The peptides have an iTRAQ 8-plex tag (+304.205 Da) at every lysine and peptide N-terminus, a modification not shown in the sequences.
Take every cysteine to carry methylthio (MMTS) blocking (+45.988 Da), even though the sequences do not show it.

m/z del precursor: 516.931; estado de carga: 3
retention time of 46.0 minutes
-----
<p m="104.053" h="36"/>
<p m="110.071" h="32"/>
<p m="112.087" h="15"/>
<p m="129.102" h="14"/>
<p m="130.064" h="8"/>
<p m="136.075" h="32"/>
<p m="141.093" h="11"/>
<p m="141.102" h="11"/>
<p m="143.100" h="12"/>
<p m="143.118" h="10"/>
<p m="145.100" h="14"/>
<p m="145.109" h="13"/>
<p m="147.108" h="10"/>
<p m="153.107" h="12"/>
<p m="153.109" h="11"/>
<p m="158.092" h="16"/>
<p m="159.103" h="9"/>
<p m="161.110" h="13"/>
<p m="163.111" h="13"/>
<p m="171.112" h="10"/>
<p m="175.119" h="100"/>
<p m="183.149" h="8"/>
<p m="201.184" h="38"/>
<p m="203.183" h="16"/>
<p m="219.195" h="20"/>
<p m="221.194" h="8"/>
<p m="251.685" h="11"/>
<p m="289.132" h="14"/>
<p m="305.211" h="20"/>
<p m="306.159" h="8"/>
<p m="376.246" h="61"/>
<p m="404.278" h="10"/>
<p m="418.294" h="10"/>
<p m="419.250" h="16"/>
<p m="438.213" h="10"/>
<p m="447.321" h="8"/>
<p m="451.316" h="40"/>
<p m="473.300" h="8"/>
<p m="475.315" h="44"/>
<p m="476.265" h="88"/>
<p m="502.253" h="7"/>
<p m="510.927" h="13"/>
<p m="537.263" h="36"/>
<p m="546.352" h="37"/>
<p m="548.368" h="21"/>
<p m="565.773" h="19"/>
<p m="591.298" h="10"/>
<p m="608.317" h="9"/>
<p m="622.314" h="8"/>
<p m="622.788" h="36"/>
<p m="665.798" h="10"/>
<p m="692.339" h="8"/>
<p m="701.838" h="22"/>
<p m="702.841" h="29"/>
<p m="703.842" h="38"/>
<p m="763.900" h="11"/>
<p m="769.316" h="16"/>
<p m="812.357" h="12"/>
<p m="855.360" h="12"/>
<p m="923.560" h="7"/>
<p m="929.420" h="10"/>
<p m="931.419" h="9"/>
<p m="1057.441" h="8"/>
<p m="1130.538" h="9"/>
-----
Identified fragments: nothing assigned
Top candidate: no reliable match

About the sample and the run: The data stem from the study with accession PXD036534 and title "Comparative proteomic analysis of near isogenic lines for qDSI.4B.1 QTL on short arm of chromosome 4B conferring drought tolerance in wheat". The sample originates from Triticum aestivum. Digestion enzyme: trypsin. Acquisition was done on Q Exactive HF.